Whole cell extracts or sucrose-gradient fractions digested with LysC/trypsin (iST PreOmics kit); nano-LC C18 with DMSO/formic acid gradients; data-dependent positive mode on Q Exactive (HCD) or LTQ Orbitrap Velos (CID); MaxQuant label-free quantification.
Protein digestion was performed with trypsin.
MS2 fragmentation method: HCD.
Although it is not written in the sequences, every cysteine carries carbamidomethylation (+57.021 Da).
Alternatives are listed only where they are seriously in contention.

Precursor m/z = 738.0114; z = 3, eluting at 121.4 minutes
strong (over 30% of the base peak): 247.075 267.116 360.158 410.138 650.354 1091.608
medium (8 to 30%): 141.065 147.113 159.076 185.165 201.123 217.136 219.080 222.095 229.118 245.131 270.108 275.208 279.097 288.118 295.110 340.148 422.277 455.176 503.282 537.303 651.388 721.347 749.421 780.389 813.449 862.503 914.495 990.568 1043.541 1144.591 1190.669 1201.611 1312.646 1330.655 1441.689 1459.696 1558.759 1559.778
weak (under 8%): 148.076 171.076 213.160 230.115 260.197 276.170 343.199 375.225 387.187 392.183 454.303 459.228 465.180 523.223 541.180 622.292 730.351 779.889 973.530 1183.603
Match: MYDMIVEEGTETYLDFKK
Conf.: low
Alternatives: MYDMIVEEGTETYIDFKK (low)
Matched peaks for the leading candidate: a2 = 267.116 | b3 = 410.138 | int(DM) = 247.075 | int(DMI) = 360.158 | int(EGT-H2O) = 270.108 | y10 = 1201.611 | y11 = 1330.655 | y12 = 1459.696 | y3 = 422.277 | y7 = 914.495 | y4 = 537.303 | int(VE) = 229.118 | int(EGT) = 288.118 | y13 = 1558.759 | int(VE-CO) = 201.123 | int(DM-CO) = 219.080 | int(YD) = 279.097 | y8 = 1043.541 | b2 = 295.110 | y6 = 813.449 | int(MI-CO) = 217.136 | y1 = 147.113 | y13++ isotope = 780.389 | int(IV-CO) = 185.165 | y2 = 275.208 | y11-H2O = 1312.646 | int(MI) = 245.131 | int(GT) = 159.076 | y9 = 1144.591 | y12-H2O++ = 721.347 | y12-H2O = 1441.689 | int(GT-H2O) = 141.065 | int(FK) = 276.170 | y13++ = 779.889 | int(IV) = 213.160 | int(DMIV) = 459.228 | int(YDMI) = 523.223 | y12++ = 730.351 | int(YLD) = 392.183 | b4 = 541.180 | y10-H2O = 1183.603